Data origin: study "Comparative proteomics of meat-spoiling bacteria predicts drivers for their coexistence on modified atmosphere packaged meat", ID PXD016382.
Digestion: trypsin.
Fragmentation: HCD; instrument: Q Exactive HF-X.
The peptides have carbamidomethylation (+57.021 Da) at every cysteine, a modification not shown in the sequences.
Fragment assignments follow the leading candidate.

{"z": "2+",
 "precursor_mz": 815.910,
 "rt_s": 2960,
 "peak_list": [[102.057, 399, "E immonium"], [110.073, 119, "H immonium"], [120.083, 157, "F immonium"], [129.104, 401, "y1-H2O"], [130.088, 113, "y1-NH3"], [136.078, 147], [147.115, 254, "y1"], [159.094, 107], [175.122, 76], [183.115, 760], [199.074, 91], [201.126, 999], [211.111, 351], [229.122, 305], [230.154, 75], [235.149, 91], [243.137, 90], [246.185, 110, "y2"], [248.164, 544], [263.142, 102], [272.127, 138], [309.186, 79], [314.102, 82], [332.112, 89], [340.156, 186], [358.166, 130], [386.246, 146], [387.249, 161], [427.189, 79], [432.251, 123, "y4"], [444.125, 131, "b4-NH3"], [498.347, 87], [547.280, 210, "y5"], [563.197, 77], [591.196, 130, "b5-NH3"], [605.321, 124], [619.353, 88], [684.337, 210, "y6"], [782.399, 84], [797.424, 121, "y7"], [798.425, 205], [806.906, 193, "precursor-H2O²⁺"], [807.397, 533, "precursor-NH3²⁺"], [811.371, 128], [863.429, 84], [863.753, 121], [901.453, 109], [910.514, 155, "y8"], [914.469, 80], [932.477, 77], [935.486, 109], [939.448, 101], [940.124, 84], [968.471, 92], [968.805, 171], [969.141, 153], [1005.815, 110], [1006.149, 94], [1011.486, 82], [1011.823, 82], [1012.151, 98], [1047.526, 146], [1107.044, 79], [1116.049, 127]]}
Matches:
#1 QCDGFILLHN(deam)GEVK 99%
Modifications: deamidation on N10
Formula: C71H111N19O23S
Protein: ABC transporter ATP-binding protein (CKN69_08440, A0A7Z8G547)
Location: 199-212
Measured neutral mass: 1629.805 Da
Order not fixed by the main ion series: Q1-I6, G11-E12